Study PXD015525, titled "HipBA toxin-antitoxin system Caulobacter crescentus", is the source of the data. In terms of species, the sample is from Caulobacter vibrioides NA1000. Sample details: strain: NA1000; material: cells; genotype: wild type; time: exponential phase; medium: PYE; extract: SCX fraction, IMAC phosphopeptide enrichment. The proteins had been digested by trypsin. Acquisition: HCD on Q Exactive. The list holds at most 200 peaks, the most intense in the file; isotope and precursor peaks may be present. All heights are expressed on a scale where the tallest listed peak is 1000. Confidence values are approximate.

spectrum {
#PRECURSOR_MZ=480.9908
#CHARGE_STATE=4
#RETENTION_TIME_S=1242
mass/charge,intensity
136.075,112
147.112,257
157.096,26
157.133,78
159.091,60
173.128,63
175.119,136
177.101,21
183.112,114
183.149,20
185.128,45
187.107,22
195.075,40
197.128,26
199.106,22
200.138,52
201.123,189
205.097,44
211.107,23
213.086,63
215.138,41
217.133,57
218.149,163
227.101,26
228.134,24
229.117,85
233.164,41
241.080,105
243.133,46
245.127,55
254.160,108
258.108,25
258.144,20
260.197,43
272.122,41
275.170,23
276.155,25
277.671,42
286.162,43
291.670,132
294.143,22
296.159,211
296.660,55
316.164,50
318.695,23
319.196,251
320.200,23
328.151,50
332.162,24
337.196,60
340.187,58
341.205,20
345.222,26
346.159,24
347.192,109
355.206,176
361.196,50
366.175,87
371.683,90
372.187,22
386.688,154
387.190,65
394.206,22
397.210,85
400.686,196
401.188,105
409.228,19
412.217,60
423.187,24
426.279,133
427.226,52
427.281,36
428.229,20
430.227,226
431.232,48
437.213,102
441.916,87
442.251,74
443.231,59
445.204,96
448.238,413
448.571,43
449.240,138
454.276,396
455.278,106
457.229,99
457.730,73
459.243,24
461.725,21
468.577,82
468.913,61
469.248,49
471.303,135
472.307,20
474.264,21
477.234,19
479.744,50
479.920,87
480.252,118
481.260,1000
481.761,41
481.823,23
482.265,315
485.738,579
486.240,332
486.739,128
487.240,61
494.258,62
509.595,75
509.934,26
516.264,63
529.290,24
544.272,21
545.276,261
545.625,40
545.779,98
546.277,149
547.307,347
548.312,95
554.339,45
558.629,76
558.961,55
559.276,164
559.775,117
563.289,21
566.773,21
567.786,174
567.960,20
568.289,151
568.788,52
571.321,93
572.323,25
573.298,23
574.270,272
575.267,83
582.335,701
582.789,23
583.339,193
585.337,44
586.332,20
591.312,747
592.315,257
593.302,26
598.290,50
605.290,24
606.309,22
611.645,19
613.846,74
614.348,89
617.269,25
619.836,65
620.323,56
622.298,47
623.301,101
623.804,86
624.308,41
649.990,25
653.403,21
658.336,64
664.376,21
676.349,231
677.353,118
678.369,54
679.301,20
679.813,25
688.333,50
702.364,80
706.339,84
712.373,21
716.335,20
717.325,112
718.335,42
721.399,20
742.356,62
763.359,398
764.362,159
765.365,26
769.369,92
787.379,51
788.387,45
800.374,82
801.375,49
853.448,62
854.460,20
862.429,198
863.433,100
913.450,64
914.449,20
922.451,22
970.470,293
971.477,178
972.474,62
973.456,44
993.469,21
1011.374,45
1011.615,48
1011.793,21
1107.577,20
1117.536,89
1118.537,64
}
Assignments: 147.112 y1, 218.149 y2, 319.196 y3, 448.238 y4, 547.307 y5, 676.349 y6, 229.117 b2, 366.175 b3, 437.213 b4, 574.270 b5, 400.686 b7(2+), 913.450 b8, 457.229 b8(2+), 970.470 b9, 485.738 b9(2+), 1117.536 b10, 559.276 b10(2+), 623.301 b11(2+), 200.138 y2-H2O, 430.227 y4-H2O, 529.290 y5-H2O, 658.336 y6-H2O, 787.379 y7-NH3, 211.107 b2-H2O, 201.123 a2, 546.277 a5, 340.187 int. PEL, 346.159 int. HAH, 397.210 int. PELG, 459.243 int. IHAH, 544.272 int. PELGF, 320.200 y3+i, 401.188 b7(2+)+i, 431.232 y4-H2O+i, 449.240 y4+i, 457.730 b8(2+)+i, 486.240 b9(2+)+i, 486.739 b9(2+)+2i, 487.240 b9(2+)+3i, 548.312 y5+i, 559.775 b10(2+)+i, 623.804 b11(2+)+i, 624.308 b11(2+)+2i, 677.353 y6+i, 788.387 y7-NH3+i, 914.449 b8+i, 971.477 b9+i, 972.474 b9+2i, 1118.537 b10+i
Best hit: DIHAHPELGFQEVETAK (confidence 99%)
Modifications: none | Chemical formula: C85H129N23O28 | Calculated monoisotopic mass: 1919.9377 Da | Error: -1.9 ppm | Intensity explained: 35% | Bonds covered: 14 of 16 | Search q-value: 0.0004 | Source protein: N-acyl-L-amino acid amidohydrolase (CCNA_02900, A0A0H3CBR1) | Protein positions: 49-65 | Taxon: Caulobacter vibrioides | Precursor neutral mass: 1919.934 Da | Order not shown by the fragments: D1-I2, P6-E7
Another precursor seems to contribute: RPTVQVGDPFAEK/3 at m/z 481.93, with 254.160 b2, 276.155 y2, 347.192 y3, 355.206 b3, 454.276 b4, 494.258 y4, 582.335 b5, 591.312 y5, 706.339 y6, 763.359 y7, 853.448 b8, 862.429 y8